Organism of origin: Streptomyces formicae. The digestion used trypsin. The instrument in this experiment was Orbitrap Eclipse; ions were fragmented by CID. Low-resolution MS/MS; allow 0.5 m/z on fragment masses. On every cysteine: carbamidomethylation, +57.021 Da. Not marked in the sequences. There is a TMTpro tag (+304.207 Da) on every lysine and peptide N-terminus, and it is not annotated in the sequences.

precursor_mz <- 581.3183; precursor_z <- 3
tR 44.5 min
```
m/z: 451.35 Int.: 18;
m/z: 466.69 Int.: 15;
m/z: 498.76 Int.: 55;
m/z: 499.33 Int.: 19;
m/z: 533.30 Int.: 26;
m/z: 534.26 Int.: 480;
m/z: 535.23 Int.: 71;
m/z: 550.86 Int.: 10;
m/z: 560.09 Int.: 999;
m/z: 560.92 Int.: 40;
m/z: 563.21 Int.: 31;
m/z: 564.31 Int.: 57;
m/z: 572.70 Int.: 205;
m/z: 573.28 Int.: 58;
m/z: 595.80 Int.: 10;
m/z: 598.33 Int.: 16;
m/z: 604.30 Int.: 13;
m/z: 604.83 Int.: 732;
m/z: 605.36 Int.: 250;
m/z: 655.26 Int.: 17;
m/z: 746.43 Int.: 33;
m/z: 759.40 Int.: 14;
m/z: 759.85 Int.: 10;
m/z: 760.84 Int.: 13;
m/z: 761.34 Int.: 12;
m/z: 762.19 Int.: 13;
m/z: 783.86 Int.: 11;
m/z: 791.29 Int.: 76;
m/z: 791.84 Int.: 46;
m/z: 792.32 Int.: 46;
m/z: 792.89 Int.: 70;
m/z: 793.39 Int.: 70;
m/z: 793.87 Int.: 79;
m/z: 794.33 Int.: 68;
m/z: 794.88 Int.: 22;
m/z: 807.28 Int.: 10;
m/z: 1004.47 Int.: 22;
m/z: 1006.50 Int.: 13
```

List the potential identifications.
NDPDRLEM(+15.99)K - 95%

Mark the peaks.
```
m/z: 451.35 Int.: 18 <n/a>;
m/z: 466.69 Int.: 15 <n/a>;
m/z: 498.76 Int.: 55 <y5^2>;
m/z: 499.33 Int.: 19 <n/a>;
m/z: 533.30 Int.: 26 <n/a>;
m/z: 534.26 Int.: 480 <b2>;
m/z: 535.23 Int.: 71 <b2 isotope>;
m/z: 550.86 Int.: 10 <n/a>;
m/z: 560.09 Int.: 999 <n/a>;
m/z: 560.92 Int.: 40 <n/a>;
m/z: 563.21 Int.: 31 <n/a>;
m/z: 564.31 Int.: 57 <n/a>;
m/z: 572.70 Int.: 205 <b7^2>;
m/z: 573.28 Int.: 58 <n/a>;
m/z: 595.80 Int.: 10 <n/a>;
m/z: 598.33 Int.: 16 <n/a>;
m/z: 604.30 Int.: 13 <n/a>;
m/z: 604.83 Int.: 732 <y7^2>;
m/z: 605.36 Int.: 250 <n/a>;
m/z: 655.26 Int.: 17 <n/a>;
m/z: 746.43 Int.: 33 <b4>;
m/z: 759.40 Int.: 14 <n/a>;
m/z: 759.85 Int.: 10 <n/a>;
m/z: 760.84 Int.: 13 <n/a>;
m/z: 761.34 Int.: 12 <n/a>;
m/z: 762.19 Int.: 13 <n/a>;
m/z: 783.86 Int.: 11 <n/a>;
m/z: 791.29 Int.: 76 <n/a>;
m/z: 791.84 Int.: 46 <n/a>;
m/z: 792.32 Int.: 46 <n/a>;
m/z: 792.89 Int.: 70 <n/a>;
m/z: 793.39 Int.: 70 <n/a>;
m/z: 793.87 Int.: 79 <n/a>;
m/z: 794.33 Int.: 68 <n/a>;
m/z: 794.88 Int.: 22 <n/a>;
m/z: 807.28 Int.: 10 <n/a>;
m/z: 1004.47 Int.: 22 <n/a>;
m/z: 1006.50 Int.: 13 <n/a>
```

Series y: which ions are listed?
y5 and y7.

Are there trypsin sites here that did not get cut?
missed=1; after R5.